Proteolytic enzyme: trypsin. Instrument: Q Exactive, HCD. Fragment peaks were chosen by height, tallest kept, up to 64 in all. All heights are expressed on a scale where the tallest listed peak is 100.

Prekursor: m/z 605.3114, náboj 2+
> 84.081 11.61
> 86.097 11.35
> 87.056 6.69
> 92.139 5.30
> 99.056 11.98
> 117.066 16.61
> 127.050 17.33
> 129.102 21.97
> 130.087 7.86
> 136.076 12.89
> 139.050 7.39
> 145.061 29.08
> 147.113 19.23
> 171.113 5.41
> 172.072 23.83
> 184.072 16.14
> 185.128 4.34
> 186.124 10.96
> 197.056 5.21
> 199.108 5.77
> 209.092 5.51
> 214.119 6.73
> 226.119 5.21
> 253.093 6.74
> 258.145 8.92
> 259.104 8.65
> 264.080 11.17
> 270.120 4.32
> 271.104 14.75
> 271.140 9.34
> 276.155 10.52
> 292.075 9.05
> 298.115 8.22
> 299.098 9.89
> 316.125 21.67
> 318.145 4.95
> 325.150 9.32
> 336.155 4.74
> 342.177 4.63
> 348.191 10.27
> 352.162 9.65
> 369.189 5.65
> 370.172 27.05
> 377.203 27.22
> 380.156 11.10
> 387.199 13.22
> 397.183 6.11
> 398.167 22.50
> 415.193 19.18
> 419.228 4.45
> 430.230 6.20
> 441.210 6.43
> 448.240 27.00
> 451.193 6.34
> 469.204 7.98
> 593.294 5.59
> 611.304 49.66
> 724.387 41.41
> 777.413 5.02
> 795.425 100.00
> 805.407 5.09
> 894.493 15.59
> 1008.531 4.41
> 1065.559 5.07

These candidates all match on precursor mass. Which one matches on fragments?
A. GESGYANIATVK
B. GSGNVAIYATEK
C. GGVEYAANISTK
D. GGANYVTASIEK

B, which is GSGNVAIYATEK.

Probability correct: 0.99
Fragment annotation:
imm K-NH3	84.081
imm L/I	86.097
imm N	87.056
a2	117.066
b2-H2O	127.050
y1-H2O	129.102
y1-NH3	130.087
imm Y	136.076
b2	145.061
y1	147.113
int VA	171.113
int GN	172.072
b3-H2O	184.072
int AI	185.128
int NV-CO	186.124
int NV	214.119
y2-H2O	258.145
int SGN	259.104
int GNV	271.140
y2	276.155
b4-H2O	298.115
b4-NH3	299.098
b4	316.125
int YAT-H2O	318.145
int YAT	336.155
int GNVA	342.177
int AIY	348.191
y3	377.203
a5	387.199
b5-H2O	397.183
b5-NH3	398.167
b5	415.193
int AIYA	419.228
y4-H2O	430.230
y4	448.240
b6-NH3	469.204
y5-H2O	593.294
y5	611.304
y6	724.387
y7-H2O	777.413
y7	795.425
y8	894.493
y9	1008.531
y10	1065.559